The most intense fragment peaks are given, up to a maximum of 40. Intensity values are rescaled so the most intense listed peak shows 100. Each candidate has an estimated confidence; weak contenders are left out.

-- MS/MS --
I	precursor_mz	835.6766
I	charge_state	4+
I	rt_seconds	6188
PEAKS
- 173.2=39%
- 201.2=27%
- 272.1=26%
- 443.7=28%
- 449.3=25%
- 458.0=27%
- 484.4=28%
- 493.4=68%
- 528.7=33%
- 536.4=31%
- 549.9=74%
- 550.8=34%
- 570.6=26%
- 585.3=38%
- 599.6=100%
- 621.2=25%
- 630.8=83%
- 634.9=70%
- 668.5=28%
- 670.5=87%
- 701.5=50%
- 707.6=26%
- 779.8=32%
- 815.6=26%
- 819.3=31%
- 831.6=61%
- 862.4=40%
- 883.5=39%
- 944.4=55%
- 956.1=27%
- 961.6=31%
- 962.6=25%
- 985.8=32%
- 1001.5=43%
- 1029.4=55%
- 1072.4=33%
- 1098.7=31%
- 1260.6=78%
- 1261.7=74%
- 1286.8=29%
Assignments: 701.5 -> y5; 961.6 -> y7 +FI; 1260.6 -> y10 +PSD; 944.4 -> y17(2+); 1001.5 -> y18(2+) +L; 1072.4 -> y20(2+) +AA; 201.2 -> b2 +AE; 458.0 -> b9(2+); 985.8 -> b10 +A; 493.4 -> b10(2+); 1098.7 -> b11 +L; 549.9 -> b11(2+); 599.6 -> b12(2+) +V; 634.9 -> b13(2+) +A; 670.5 -> b14(2+) +A; 484.4 -> b10-H2O(2+); 173.2 -> a2; 815.6 -> a8; 831.6 -> precursor-H2O(4+); 1261.7 -> y10 iso1
Best hit: AEGRFPNAAALVAALEAEGGALPSDFIPEHYR
Chance of being right: 0.90
Competing matches: nothing close
Mods: none
Chemical formula: C150H227N41O46
Monoisotopic mass: 3338.6684 Da
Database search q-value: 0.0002
Observed mass: 3338.677 Da
Residues the ladder does not order: A1-E2, G3-A9, E16-L22, P23-D25, F26-I27, P28-R32

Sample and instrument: The sample was sourced from Methylorubrum extorquens PA1. Sample conditions: strain: PA1; material: bacterial cells. Digestion: trypsin. MS instrument: Orbitrap Fusion | fragmentation: HCD. Fragment m/z values are accurate only to about 0.5.